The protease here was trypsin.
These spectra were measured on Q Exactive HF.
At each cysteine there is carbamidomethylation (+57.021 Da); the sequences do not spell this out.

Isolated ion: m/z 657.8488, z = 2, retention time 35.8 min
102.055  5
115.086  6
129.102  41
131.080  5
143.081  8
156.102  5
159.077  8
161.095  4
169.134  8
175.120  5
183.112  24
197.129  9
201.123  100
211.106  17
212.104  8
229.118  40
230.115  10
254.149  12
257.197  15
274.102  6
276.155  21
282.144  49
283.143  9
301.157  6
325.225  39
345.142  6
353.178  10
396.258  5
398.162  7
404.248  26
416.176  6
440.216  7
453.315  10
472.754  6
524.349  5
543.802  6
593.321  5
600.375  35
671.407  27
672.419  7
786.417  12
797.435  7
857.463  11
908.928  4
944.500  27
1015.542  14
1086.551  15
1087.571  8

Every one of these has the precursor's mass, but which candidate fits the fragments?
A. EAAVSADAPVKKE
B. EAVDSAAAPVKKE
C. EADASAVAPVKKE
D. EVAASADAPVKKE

Choose D, EVAASADAPVKKE. Matched b and y ions stand at 8 for A, 6 for B, 5 for C and 11 for D.

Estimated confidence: 99%
Fragment ions: 102.055 = a1, 115.086 = internal-AA-CO, 131.080 = internal-AS-CO, 143.081 = internal-AA, 159.077 = internal-AS, 169.134 = internal-PV-CO, 197.129 = internal-PV, 201.123 = a2, 211.106 = b2-H2O, 212.104 = internal-AAS-H2O, 229.118 = b2, 230.115 = internal-AAS, 257.197 = internal-KK, 274.102 = internal-SAD, 276.155 = y2, 282.144 = b3-H2O, 345.142 = internal-ASAD, 353.178 = b4-H2O, 396.258 = internal-APVK, 404.248 = y3, 440.216 = b5-H2O, 453.315 = internal-PVKK, 472.754 = y9++, 543.802 = y11++, 593.321 = y12++, 600.375 = y5, 671.407 = y6, 857.463 = y8, 944.500 = y9, 1015.542 = y10